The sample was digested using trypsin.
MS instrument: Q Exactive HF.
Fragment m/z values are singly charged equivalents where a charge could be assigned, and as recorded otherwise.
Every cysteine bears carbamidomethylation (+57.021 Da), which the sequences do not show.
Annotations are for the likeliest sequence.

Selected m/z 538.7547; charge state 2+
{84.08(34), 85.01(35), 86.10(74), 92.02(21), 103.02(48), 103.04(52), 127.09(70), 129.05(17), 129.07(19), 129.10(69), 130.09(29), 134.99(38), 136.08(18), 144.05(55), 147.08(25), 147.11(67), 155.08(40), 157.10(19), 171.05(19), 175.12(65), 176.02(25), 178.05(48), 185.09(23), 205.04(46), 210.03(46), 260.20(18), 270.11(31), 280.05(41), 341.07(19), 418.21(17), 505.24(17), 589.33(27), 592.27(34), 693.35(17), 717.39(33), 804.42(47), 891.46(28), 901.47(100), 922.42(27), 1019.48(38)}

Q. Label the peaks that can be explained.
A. 147.11 y1+ +K; 260.20 y2+ +I; 589.33 y6+; 922.42 y8+ +DW[Dioxidation]; 1019.48 y9+ +P; 155.08 b2+ +GP; 270.11 b3+ +D; 129.10 y1-H2O+; 130.09 y1-NH3+; 127.09 a2+; 84.08 imm K-NH3; 86.10 imm L/I

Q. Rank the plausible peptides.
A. GPDW[Dioxidation]SGNAIK [fairly high, 90%]

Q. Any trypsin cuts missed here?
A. None present.

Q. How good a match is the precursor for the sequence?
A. The m/z should be 538.7540 in theory, so the error is +1.3 ppm.

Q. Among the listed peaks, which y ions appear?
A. y1, y2, y6, y8 and y9.

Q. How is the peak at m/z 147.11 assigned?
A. mz=147.11; ion=y1+; description=the last residue (K), charge 1+